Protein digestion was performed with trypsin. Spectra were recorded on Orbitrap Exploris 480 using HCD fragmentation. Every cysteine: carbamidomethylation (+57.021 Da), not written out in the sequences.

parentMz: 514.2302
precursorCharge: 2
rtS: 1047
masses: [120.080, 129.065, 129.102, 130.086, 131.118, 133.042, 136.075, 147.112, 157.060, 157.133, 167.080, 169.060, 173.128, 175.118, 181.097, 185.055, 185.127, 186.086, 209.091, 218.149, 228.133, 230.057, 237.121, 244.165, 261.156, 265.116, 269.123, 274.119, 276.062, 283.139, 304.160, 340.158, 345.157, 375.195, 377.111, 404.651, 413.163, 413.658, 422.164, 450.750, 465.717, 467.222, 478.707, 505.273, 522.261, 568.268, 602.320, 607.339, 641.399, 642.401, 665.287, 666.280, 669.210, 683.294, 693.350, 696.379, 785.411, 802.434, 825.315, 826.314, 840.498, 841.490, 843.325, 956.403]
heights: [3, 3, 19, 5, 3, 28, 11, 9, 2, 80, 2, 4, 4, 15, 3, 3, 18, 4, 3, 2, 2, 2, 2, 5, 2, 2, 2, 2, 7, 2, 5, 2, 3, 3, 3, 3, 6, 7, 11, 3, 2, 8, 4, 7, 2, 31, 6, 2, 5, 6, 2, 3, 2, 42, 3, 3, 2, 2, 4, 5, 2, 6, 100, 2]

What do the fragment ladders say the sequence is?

The uncharged mass of the precursor at m/z 514.2302 (2+) is 1026.446 Da.

y ions, from the C-terminus, starting at water plus a proton (19.018):
y1 175.118: +156.100 = R
y2 304.160: +129.042 = E
y3 467.222: +163.062 = Y
y4 568.268: +101.046 = T
y5 683.294: +115.026 = D
y6 843.325: +160.031 = C(+57.02)
y7 956.403: +113.078 = L/I
Beyond the last y ion, up to the whole peptide (MH+): 71.05 = A

b ions read from the N-terminal end; the starting point is a proton (1.007):
b2 185.127: +184.120 = a gap that fits A + L/I (order open)
b3 345.157: +160.030 = C(+57.02)

The assignment is ALCDTYER, and calculation gives its mass as 1026.444 Da. The masses do not tell L from I, so that choice is not read from the ladders.

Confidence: almost certain, 99%
Explained peaks: 175.118: y1 +R | 304.160: y2 +E | 467.222: y3 +Y | 568.268: y4 +T | 683.294: y5 +D | 843.325: y6 +C | 422.164: y6++ | 956.403: y7 +L | 478.707: y7++ | 185.127: b2 +AL | 345.157: b3 +C | 665.287: y5-H2O | 825.315: y6-H2O | 413.163: y6-H2O++ | 157.133: a2 | 237.121: int TY-CO | 265.116: int TY | 274.119: int LC | 276.062: int CD | 377.111: int CDT | 133.042: imm. C(cam) | 136.075: imm. Y